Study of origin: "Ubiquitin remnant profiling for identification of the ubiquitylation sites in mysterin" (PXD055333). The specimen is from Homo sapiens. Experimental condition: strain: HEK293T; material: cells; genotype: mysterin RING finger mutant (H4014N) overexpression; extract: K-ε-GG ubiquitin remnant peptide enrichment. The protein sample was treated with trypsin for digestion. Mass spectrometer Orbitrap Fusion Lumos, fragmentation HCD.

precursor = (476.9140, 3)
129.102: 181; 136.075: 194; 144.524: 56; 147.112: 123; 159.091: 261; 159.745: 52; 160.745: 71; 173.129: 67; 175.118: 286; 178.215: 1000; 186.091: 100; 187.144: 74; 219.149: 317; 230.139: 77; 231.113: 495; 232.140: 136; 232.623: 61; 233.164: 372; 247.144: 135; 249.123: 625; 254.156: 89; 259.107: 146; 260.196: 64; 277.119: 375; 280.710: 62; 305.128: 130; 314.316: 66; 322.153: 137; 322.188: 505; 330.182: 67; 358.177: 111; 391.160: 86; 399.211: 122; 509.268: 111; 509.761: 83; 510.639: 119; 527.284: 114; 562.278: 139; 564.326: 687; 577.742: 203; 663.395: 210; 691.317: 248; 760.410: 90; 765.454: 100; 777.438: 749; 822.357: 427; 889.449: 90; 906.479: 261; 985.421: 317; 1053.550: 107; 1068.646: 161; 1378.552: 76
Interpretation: EFVFENVK[GG]FR, probability 99%
Calculated monoisotopic mass: 1427.7197 Da
Precursor mass error: +0.3 ppm
Matched intensity: 41%
Bonds covered: 8 of 9
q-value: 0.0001
Protein's organism: Homo sapiens
Residues the ladder does not order: E1-F2
Annotation: y5 = 777.438, y3 = 564.326, a2 = 249.123, y2 = 322.188, b2 = 277.119, y1 = 175.118, y6 = 906.479, y4 = 663.395, b2-H2O = 259.107, y7²⁺ = 527.284, b3-H2O = 358.177, y7 = 1053.550, y5-NH3 = 760.410, y6-NH3 = 889.449, int FEN = 391.160
Apparently also in the isolation window: FIWYMEYSHR/3 at m/z 477.89, with y3 = 399.211, y4 = 562.278, y5 = 691.317, y6 = 822.357, y7 = 985.421